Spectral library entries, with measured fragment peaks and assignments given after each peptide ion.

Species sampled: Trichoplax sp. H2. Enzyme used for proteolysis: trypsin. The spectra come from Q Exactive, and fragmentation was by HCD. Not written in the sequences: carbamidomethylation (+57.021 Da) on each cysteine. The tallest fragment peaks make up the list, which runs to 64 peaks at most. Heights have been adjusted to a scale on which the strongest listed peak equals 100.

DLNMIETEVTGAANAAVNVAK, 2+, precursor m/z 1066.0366
<pre>
'175.119' '12.2'
'185.092' '12.1'
'201.122' '16.5' = a2
'203.368' '9.3'
'218.149' '9.6' = y2
'221.097' '11.7'
'229.120' '10.8' = b2
'249.092' '19.2'
'268.092' '8.7'
'329.073' '8.9'
'332.476' '9.2'
'343.161' '99.7' = b3
'360.462' '12.6'
'431.261' '14.3' = y4
'474.200' '53.7' = b4
'587.287' '15.9' = b5
'678.967' '9.8'
'742.285' '10.7'
'770.428' '13.3'
'857.477' '40.3' = y9
'885.446' '14.9'
'985.545' '65.8' = y11
'1086.593' '100.0' = y12
'1087.571' '10.9'
'1185.660' '56.2' = y13
'1314.702' '14.6' = y14
'1377.656' '16.4'
'1415.753' '21.4' = y15
'1492.657' '14.7'
'1536.689' '11.5'
'1544.799' '43.2' = y16
'1545.774' '15.5'
</pre>
Conf.: 99%

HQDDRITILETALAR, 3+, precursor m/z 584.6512
<pre>
'84.045' '22.3' = Imm-E-H2O
'84.081' '22.2'
'86.097' '63.9' = Imm-L/I
'96.754' '9.6'
'96.760' '4.5'
'101.071' '5.7' = Imm-Q
'102.055' '13.8' = Imm-E
'103.076' '3.4'
'110.064' '4.9'
'110.071' '100.0' = Imm-H
'112.087' '4.0' = Imm-R-NH3
'114.224' '2.5'
'120.081' '17.5'
'127.050' '13.3'
'129.102' '29.1'
'130.086' '6.6'
'133.136' '2.4'
'143.118' '4.1'
'145.061' '3.1'
'147.112' '3.5'
'155.093' '6.2'
'170.098' '2.5'
'173.056' '6.7'
'173.092' '3.7' = int TA
'173.127' '5.0'
'175.119' '27.1' = y1
'201.123' '3.2'
'215.140' '3.2' = int IT
'231.134' '2.8'
'243.132' '2.7' = int LE
'246.157' '2.9' = y2
'266.124' '10.6' = b2
'326.644' '3.8' = b5 2+
'341.111' '3.2'
'359.242' '2.9' = y3
'387.870' '4.3'
'430.278' '4.8' = y4
'433.709' '5.6' = b7 2+
'462.082' '2.6'
'531.327' '5.6' = y5
'546.797' '3.5' = b9 2+
'611.310' '3.1' = b10 2+
'628.888' '4.3' = y11 2+
'653.338' '2.9' = b11-NH3 2+
'660.361' '10.0' = y6
'686.396' '19.8' = y12 2+
'743.909' '13.3' = y13 2+
'773.454' '5.6' = y7
'773.943' '3.1'
'799.433' '4.8' = y14-NH3 2+
'807.941' '19.3' = y14 2+
'869.530' '3.4'
</pre>
Conf.: 99%